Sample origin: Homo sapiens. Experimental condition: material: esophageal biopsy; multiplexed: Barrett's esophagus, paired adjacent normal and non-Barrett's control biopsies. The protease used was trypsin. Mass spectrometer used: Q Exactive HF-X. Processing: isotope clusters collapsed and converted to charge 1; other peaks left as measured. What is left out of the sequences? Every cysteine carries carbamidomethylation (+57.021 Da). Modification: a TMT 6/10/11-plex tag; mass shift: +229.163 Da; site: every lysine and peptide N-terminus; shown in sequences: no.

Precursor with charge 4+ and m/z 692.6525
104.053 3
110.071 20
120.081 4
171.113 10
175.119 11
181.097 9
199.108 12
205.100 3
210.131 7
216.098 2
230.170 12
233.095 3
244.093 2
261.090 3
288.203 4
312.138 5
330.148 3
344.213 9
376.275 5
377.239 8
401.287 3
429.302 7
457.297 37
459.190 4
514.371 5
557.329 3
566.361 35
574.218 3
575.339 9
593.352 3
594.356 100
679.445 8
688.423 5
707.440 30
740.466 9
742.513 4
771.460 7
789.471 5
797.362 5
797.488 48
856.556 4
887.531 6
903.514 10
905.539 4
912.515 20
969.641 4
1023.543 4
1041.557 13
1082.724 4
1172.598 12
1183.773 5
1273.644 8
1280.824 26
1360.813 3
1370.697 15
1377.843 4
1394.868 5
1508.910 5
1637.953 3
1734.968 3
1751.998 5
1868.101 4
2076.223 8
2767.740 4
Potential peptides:
1. FPTLTNINENNPTLLNPIKR (very high, 99%)
Chemical formula: C119[13C]8H209N31[15N]2O35 | Explained intensity: 23% | Backbone bonds with an ion: 16 of 19 | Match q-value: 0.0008 | Protein: NADH-ubiquinone oxidoreductase chain 5 (MT-ND5, P03915) | Protein positions: 437-456 | Taxon: Homo sapiens | Precursor neutral mass: 2766.581 Da
Explained peaks: 120.08 immonium F | 175.12 y1 | 230.17 cleaved tag | 377.24 b1 | 557.33 b3-H2O | 575.34 b3 | 688.42 b4 | 742.51 y4 | 771.46 b5-H2O | 789.47 b5 | 856.56 y5 | 903.51 b6 | 969.64 y6 | 1082.72 y7 | 1183.77 y8 | 1280.82 y9 | 1377.84 y10-NH3 | 1394.87 y10 | 1508.91 y11 | 1637.95 y12 | 1734.97 y13-NH3 | 1752.00 y13